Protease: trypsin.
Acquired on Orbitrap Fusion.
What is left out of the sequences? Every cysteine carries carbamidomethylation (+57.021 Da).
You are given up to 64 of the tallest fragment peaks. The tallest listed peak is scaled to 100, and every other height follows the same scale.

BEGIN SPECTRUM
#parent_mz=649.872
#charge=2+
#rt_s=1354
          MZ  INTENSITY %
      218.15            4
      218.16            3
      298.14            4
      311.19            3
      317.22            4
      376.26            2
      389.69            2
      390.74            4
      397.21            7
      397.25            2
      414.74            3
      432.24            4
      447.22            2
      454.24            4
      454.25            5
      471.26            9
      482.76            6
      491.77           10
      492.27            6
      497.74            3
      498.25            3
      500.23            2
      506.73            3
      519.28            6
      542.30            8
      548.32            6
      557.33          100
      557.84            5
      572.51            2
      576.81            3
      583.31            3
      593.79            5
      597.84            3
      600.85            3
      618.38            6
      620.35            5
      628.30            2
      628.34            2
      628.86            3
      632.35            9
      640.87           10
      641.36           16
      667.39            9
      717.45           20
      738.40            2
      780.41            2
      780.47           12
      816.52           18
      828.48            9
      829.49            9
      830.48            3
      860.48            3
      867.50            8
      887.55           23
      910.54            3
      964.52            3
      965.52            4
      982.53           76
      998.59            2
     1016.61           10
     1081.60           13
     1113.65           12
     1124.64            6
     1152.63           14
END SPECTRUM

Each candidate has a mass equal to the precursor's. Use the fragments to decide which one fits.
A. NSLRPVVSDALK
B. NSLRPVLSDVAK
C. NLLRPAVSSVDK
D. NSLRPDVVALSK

Candidate B.

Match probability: 0.99
Fragment assignments: 218.15 [y2]; 298.14 [b3-NH3]; 317.22 [y3]; 390.74 [b7++]; 397.25 [int PVLS]; 414.74 [y8++]; 432.24 [y4]; 454.24 [b4-NH3]; 471.26 [b4]; 482.76 [b9-H2O++]; 491.77 [b9++]; 519.28 [y5]; 576.81 [b11++]; 632.35 [y6]; 640.87 [precursor-H2O++]; 641.36 [precursor-NH3++]; 667.39 [b6]; 780.47 [b7]; 828.48 [y8]; 867.50 [b8]; 964.52 [b9-H2O]; 965.52 [b9-NH3]; 982.53 [b9]; 1081.60 [b10]; 1124.64 [a11]; 1152.63 [b11]